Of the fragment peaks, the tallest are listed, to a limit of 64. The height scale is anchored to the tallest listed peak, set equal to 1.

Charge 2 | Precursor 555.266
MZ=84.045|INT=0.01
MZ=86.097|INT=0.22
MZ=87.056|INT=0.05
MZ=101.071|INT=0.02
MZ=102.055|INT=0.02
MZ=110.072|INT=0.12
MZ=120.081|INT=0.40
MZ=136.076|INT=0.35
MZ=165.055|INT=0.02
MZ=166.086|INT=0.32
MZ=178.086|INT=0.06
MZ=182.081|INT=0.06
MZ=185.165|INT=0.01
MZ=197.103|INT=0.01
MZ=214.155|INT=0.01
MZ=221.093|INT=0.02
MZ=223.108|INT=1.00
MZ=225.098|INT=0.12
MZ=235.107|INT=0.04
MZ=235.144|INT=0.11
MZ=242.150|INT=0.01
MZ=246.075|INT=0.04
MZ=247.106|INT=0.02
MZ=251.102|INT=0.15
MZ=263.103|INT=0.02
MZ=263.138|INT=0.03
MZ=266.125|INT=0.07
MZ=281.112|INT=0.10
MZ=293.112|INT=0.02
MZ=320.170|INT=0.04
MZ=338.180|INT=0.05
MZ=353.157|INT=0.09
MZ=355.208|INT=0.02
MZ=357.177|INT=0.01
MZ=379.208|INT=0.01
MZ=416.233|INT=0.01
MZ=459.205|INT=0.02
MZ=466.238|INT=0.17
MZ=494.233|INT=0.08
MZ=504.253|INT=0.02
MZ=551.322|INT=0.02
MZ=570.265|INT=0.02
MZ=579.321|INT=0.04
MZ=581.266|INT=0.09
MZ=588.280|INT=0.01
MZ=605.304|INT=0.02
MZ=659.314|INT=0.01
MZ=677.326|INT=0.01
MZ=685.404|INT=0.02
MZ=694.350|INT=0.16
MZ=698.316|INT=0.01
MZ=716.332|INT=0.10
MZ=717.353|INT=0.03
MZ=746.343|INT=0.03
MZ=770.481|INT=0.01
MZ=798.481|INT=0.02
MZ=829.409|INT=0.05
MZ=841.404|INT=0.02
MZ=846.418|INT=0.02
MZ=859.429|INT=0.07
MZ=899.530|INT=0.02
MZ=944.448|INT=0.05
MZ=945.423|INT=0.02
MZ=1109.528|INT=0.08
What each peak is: 166.086 (y1) | 281.112 (y2) | 659.314 (y5) | 746.343 (y6) | 859.429 (y7) | 251.102 (b2) | 588.280 (b5) | 716.332 (b6) | 829.409 (b7) | 944.448 (b8) | 263.103 (y2-H2O) | 504.253 (y4-H2O) | 570.265 (b5-H2O) | 698.316 (b6-H2O) | 223.108 (a2) | 1109.528 (prec) | 197.103 (internal SH-CO) | 214.155 (internal QL-CO) | 225.098 (internal SH) | 242.150 (internal QL) | 266.125 (internal HQ) | 320.170 (internal LSH-H2O) | 338.180 (internal LSH) | 353.157 (internal SHQ) | 357.177 (internal QLD) | 379.208 (internal HQL) | 466.238 (internal LSHQ) | 494.233 (internal HQLD) | 84.045 (Imm-Q-NH3) | 86.097 (Imm-L/I) | 101.071 (Imm-Q) | 110.072 (Imm-H) | 120.081 (Imm-F) | 136.076 (Imm-Y)
Proposed sequence: SYLSHQLDF
ID confidence: 0.99
Modifications: none | Elemental formula: C51H72N12O16 | Explained intensity: 79% | Backbone bonds with an ion: 7 of 8 | Protein match: Lysine-specific histone demethylase 1A (KDM1A, O60341) | Residues: 390-398

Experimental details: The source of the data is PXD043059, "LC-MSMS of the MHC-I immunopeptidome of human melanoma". Source species: Homo sapiens. Experimental condition: extract: MHC class I immunoprecipitated peptides. Protease digestion: not performed. The instrument used was orbitrap.